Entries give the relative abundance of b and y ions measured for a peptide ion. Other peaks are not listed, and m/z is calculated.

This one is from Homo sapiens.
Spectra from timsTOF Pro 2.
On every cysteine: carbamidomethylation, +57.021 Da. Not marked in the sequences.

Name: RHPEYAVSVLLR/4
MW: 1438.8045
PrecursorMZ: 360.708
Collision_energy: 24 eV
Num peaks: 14
288.203 50 y2
294.167 51 b2
342.167 51 b5++
377.685 65 b6++
401.287 64 y3
470.735 58 b8++
500.355 31 y4
520.263 37 b4
520.270 68 b9++
587.388 35 y5
683.326 50 b5
754.363 100 b6
853.432 15 b7
940.464 18 b8

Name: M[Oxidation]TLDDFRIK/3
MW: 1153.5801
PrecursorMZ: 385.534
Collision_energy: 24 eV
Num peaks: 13
282.187 61 y4++
339.700 32 y5++
362.174 38 b3
397.214 73 y6++
416.298 18 y3
453.756 37 y7++
477.201 16 b4
504.280 22 y8++
504.745 20 b8++
563.366 50 y4
678.393 43 y5
793.420 100 y6
906.504 21 y7

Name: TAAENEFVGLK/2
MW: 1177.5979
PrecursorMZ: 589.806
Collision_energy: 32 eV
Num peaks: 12
244.129 29 b3
317.218 12 y3
416.287 32 y4
487.215 29 b5
563.355 16 y5
616.257 25 b6
692.398 14 y6
763.326 43 b7
806.441 76 y7
935.483 45 y8
1006.520 100 y9
1077.557 32 y10